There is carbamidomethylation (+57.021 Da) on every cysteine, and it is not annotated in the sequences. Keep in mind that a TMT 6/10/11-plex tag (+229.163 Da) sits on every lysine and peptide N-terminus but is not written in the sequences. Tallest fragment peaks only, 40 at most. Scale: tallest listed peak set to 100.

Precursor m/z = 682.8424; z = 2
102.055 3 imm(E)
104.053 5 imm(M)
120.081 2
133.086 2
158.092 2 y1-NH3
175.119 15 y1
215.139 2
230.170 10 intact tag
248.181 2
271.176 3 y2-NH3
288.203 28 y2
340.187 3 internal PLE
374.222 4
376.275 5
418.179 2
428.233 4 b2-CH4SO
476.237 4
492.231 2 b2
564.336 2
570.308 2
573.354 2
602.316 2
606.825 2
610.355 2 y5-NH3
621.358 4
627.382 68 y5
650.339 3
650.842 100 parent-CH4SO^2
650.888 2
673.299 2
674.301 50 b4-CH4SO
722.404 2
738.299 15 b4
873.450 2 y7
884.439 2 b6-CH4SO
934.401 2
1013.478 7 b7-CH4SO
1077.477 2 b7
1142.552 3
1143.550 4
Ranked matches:
1. M[+15.9949]DMDPLELR - 85%
2. MDM[+15.9949]DPLELR - 15%
PTMs: oxidation on M1; Molecular formula: C54[13C]4H98N13[15N]O19S2; Theoretical neutral mass: 1363.6679 Da; Precursor error: +1.7 ppm; Explained intensity: 86%; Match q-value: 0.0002; Measured neutral mass: 1363.670 Da; Order not fixed by the main ion series: M1-D2, M3-D4, P5-E7

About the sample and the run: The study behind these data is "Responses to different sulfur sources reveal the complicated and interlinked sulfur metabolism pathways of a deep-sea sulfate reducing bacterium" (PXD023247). Sampled organism(s): Oceanidesulfovibrio marinus. Experimental condition: run type: fraction series; strain: CS1; material: cells. Protease for the digest: trypsin. Instrument: Q Exactive Plus; fragmentation: HCD.